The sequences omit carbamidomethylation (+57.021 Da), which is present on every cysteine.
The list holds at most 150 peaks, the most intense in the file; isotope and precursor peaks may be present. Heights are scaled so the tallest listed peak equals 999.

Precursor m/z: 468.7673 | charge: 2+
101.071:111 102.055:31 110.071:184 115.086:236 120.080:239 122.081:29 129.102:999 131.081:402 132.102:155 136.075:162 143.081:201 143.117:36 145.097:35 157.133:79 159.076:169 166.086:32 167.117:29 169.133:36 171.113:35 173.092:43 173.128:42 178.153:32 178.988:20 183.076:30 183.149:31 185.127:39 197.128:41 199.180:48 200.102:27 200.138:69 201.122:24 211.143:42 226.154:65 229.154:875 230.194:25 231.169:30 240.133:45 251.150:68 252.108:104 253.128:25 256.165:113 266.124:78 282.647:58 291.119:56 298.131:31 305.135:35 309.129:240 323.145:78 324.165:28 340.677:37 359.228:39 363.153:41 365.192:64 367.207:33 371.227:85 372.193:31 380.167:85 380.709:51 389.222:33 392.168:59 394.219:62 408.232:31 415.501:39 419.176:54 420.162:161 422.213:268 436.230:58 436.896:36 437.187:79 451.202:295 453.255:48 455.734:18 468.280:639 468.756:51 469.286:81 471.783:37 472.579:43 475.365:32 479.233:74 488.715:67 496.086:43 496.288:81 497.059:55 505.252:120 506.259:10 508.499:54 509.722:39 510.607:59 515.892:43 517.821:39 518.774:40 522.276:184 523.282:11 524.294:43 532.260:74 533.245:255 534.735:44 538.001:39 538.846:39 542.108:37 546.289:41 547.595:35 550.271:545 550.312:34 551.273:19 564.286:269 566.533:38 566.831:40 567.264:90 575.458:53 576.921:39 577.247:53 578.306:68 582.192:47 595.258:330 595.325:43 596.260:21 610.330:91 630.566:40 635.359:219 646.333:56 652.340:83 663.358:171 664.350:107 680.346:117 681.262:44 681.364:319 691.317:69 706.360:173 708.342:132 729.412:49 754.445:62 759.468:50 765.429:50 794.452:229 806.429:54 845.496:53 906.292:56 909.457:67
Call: AAIANHQVL
Confidence: high, 99%
Chemical formula: C41H69N13O12
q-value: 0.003
Residues whose order the peaks leave open: none
Ion assignments: y1 +L at 132.102, y2 +V at 231.169, y3 +Q at 359.228, y4 +H at 496.288, y5 +N at 610.330, y6 +A at 681.364, y7 +I at 794.452, b2 +AA at 143.081, b3 +I at 256.165, b6 +ANH at 578.306, b7 +Q at 706.360, y4-17^2 at 240.133, a2 at 115.086, a6 at 550.312, immonium Q at 101.071, immonium H at 110.071

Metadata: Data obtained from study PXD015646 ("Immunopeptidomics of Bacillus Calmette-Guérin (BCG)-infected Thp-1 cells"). Recorded for this sample: organism: Homo sapiens infected with Mycobacterium bovis BCG; strain: THP-1; material: macrophage-like cells (PMA-differentiated); treatment: infection with BCG-GFP; extract: HLA class I-bound peptides (W6/32 immunoprecipitation); fraction: pooled even HPLC fractions. The peptides went into the measurement without being digested by a protease. Spectra were acquired on Orbitrap Fusion Lumos.